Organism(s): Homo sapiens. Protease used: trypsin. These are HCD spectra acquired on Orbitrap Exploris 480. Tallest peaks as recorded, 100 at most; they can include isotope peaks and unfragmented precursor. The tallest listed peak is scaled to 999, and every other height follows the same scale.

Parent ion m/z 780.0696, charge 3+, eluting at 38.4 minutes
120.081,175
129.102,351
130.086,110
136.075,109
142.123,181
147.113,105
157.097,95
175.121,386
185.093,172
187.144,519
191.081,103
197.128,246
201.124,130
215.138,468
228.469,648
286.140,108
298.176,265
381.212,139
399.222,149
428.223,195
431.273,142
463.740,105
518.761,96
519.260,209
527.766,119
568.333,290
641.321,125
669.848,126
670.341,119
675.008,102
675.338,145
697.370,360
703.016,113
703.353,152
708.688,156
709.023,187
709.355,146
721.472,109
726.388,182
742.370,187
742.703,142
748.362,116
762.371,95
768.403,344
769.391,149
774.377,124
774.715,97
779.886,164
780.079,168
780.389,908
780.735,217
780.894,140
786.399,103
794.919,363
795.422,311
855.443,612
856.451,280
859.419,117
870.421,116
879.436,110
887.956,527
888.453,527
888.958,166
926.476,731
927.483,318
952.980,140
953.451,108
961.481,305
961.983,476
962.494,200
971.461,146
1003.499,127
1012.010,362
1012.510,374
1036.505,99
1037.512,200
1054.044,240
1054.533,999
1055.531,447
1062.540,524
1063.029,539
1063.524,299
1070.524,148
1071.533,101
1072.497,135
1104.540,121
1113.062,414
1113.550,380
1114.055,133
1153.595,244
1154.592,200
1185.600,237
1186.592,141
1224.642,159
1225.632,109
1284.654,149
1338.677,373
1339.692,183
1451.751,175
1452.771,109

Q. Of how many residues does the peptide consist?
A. It has 21 residues.

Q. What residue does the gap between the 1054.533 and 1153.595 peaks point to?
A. The difference is 99.062, which corresponds to valine (V), residue mass 99.068.

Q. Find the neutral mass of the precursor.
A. The neutral mass is 2337.187 Da, from (m/z − 1.00728) × 3.

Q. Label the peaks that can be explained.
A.
1054.533,y9
926.476,y8
855.443,y7
887.956,y16^2
888.453,y16^2+i
1062.540,y19^2
187.144,a2
961.983,y17^2+i
215.138,b2
1055.531,y9+i
1113.062,y20^2
175.121,y1
1012.510,y18^2+i
1338.677,y12
794.919,y14^2
1012.010,y18^2
697.370,y5
768.403,y6
927.483,y8+i
795.422,y14^2+i
961.481,y17^2
568.333,y4
856.451,y7+i
298.176,b3-H2O
197.128,b2-H2O
1153.595,y10
1185.600,b11
519.260,y9-NH3^2
1037.512,y9-NH3
1154.592,y10+i
428.223,y7^2
709.023,y19^3+i
742.370,b14^2
726.388,y13^2
1451.751,y13
120.081,imm. F
888.958,y16^2+2i
1224.642,y11
708.688,y19^3
399.222,b4-H2O
1284.654,b12
709.355,y19^3+2i
675.338,y18^3+i
431.273,y3
952.980,y17-NH3^2
1003.499,y18-NH3^2
669.848,y12^2
774.377,prec-NH3^3
1104.540,y20-NH3^2
527.766,y9^2
879.436,y16-NH3^2
463.740,y8^2
786.399,y14-NH3^2
675.008,y18^3
774.715,prec-NH3^3+i
518.761,y9-H2O^2

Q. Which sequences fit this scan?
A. ITTTFGEHLNAVQASAEHQKR
Est. probability: 0.99